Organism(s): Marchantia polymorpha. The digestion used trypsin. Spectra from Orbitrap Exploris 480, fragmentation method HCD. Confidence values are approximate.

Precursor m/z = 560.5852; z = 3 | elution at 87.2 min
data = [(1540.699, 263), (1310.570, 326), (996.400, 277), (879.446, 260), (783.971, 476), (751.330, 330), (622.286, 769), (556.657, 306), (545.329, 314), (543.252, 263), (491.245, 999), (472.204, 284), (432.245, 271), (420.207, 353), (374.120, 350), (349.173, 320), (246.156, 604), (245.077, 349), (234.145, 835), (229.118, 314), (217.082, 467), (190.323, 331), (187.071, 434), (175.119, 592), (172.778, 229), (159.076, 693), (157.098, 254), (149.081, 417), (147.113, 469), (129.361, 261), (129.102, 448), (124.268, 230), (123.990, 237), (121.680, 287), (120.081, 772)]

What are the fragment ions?
y1 +K 147.113 | y2 +S 234.145 | y3 +D 349.173 | y4 +A 420.207 | y5 +A 491.245 | y6 +M 622.286 | y7 +E 751.330 | b2 +DA 187.071 | y1-18 129.102 | a2 159.076 | internal DEE 374.120

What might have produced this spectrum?
DALNSAIDEEMAADSK
Certainty: 0.99

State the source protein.
Pyruvate dehydrogenase E1 component subunit beta (AXG93_2528s1540, A0A176WNQ3), residues 73 to 88 (not unique: other genes encoding it, 1).